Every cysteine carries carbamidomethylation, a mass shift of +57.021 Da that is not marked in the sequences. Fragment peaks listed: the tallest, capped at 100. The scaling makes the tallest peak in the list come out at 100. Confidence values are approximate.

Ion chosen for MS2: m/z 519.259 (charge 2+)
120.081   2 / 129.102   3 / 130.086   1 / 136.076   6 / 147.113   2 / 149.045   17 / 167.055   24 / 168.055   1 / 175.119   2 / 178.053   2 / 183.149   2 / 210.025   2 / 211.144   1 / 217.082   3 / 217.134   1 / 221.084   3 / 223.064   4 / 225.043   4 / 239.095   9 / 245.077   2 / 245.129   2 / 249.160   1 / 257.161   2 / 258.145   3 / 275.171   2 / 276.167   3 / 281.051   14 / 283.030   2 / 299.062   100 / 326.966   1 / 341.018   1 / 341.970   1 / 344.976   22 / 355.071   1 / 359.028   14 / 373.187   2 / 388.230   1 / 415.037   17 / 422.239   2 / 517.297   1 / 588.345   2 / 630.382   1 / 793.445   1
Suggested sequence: DEYIEQLK, 0.70; DEYIELQK, 0.20
The order of two neighbouring residues is in doubt.
Observed mass: 1036.503 Da
Fragment assignments (top candidate): y1-H2O = 129.102, y1-NH3 = 130.086, imm(Y) = 136.076, y1 = 147.113, a2 = 217.082, b2 = 245.077, y4 = 517.297, y5 = 630.382, y6 = 793.445

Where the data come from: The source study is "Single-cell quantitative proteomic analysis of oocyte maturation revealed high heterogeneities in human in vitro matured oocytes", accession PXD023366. The biological source of the sample is Homo sapiens. The sample: material: oocyte (single cell); time: germinal vesicle stage; treatment: none (immature). Enzyme: trypsin. Tandem mass spectra were obtained on Q Exactive HF by means of HCD fragmentation.